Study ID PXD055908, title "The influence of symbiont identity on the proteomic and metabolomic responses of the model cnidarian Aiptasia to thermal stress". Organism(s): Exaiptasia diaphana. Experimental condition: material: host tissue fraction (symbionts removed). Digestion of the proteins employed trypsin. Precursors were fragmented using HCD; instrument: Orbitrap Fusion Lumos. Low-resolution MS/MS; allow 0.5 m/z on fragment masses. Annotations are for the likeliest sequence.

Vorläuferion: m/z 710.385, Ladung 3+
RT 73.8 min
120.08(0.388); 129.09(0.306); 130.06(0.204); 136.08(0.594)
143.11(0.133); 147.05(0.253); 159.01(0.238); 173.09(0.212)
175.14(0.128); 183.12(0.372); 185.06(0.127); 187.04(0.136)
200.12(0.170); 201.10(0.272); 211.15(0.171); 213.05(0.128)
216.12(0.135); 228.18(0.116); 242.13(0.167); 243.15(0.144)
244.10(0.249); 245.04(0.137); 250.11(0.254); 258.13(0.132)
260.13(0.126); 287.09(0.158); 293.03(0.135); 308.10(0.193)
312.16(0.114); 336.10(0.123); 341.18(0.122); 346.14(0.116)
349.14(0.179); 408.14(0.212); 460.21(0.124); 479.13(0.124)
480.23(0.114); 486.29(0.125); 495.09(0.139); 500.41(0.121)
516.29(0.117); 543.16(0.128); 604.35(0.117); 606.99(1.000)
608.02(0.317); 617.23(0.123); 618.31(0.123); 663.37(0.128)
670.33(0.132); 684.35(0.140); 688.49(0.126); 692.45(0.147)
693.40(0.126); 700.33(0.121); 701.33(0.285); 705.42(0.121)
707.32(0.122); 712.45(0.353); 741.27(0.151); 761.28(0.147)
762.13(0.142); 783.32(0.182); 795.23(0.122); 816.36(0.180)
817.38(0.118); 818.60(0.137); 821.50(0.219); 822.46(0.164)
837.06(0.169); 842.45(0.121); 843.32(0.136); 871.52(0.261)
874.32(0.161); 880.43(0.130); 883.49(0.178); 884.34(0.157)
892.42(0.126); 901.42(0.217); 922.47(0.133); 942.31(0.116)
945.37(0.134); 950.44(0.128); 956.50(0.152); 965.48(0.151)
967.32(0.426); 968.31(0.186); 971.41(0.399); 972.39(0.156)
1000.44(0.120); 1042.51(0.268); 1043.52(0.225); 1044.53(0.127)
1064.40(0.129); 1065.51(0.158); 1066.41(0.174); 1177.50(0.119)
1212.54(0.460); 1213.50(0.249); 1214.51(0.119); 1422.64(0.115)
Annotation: 147.05 is y_1 +K | 901.42 is y_8 | 1000.44 is y_9 +V | 1212.54 is y_11 +PD | 606.99 is y_11++ | 663.37 is y_12++ +I | 1422.64 is y_13 +P | 761.28 is y_14++ +V | 201.10 is b_2 +LS | 942.31 is b_17++ | 129.09 is y_1-H2O | 341.18 is y_3-H2O | 336.10 is a_3 | 707.32 is b_6 or b_13++ | 883.49 is y_16++ or y_8-H2O | 136.08 is imm(Y) | 1213.50 is y_11 isotope
Interpretation: LSYEDVPIPDVGKEEVLVK, probability 99%
Molecular formula: C97H157N21O32
Bonds covered: 9 of 18
Protein match: Enoyl reductase (ER) domain-containing protein (A0A913XCW5)
Organism: Exaiptasia diaphana
Neutral mass: 2128.133 Da
Residues whose order the peaks leave open: L1-S2, Y3-D5, P9-D10, G12-L17